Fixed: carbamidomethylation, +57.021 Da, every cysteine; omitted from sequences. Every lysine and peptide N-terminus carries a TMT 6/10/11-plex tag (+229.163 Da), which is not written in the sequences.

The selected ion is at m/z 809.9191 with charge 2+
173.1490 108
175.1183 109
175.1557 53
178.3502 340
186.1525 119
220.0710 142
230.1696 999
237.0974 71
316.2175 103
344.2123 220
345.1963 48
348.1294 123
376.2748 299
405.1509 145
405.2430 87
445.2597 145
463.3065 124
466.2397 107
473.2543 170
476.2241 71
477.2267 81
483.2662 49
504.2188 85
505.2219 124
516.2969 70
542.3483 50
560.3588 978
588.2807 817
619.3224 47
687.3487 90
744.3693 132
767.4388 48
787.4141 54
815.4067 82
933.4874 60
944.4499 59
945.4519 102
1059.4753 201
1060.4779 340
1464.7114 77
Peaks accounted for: y1 at 376.27, y2 at 463.31, y3 at 560.36, b1 at 344.21, b2 at 473.25, b3 at 588.28, b4 at 687.35, b5 at 744.37, b6 at 815.41, b7 at 944.45, b8 at 1059.48, y3-H2O at 542.35, a1 at 316.22, a2 at 445.26, a6 at 787.41, cleaved tag at 230.17
ID: NEDVGAEDPSK, probability 99%
Elemental formula: C62[13C]8H113N15[15N]2O26
Mass error: -0.9 ppm
Intensity explained: 63%
Stretches of unproven order: none

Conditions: Species in the dataset: Homo sapiens and Mus musculus. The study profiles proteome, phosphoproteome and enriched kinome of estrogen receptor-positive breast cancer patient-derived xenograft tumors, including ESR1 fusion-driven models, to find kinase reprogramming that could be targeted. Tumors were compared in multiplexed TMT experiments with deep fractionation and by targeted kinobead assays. Experimental condition: material: patient-derived xenograft tumor; clinical group: ER-positive breast cancer; fraction: 04. For digestion, trypsin was used. Peptides were fragmented with HCD and the spectra were recorded on LTQ Orbitrap.